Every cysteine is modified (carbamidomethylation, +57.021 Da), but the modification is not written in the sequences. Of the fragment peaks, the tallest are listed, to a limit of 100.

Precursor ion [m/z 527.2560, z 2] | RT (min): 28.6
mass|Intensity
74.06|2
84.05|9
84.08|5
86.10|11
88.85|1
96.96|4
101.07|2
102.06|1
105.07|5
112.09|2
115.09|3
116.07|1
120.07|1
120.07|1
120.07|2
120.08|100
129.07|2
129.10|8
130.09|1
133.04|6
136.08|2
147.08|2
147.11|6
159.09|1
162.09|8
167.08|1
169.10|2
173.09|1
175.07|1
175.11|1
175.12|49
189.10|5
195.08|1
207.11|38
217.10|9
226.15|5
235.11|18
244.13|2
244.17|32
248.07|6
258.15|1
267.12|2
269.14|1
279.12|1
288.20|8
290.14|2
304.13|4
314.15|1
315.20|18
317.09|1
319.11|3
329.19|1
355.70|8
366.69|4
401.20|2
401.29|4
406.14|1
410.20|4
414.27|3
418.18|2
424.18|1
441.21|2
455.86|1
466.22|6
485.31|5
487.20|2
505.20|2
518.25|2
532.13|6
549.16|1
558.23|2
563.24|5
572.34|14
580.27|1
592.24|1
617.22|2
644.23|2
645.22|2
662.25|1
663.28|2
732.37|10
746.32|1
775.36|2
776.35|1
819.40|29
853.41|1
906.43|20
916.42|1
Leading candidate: FSSCSAVAPK (0.99)
Mass error: +1.3 ppm; Explained intensity: 65%; Source protein: Keratin, type II cuticular Hb5 (KRT85, P78386); Protein positions: 18-27; Taxon: Homo sapiens; Stretches of unproven order: none
Assigned peaks: 147.11 y1 | 244.17 y2 | 315.20 y3 | 414.27 y4 | 485.31 y5 | 572.34 y6 | 732.37 y7 | 366.69 y7(2+) | 819.40 y8 | 410.20 y8(2+) | 906.43 y9 | 235.11 b2 | 129.10 y1-H2O | 130.09 y1-NH3 | 226.15 y2-H2O | 401.20 y8-H2O(2+) | 217.10 b2-H2O | 304.13 b3-H2O | 207.11 a2 | 518.25 parent-H2O(2+) | 147.08 internal SS-CO | 169.10 internal AP | 175.07 internal SS | 248.07 internal SC | 258.15 internal SAV | 319.11 internal CSA | 406.14 internal SCSA | 84.08 imm. K-NH3 | 120.08 imm. F | 133.04 imm. C(cam)

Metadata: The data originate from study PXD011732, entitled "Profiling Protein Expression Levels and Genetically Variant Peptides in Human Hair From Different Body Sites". The analysed material came from Homo sapiens. The peptides result from digestion with trypsin. Fragmentation: HCD; instrument: Q Exactive.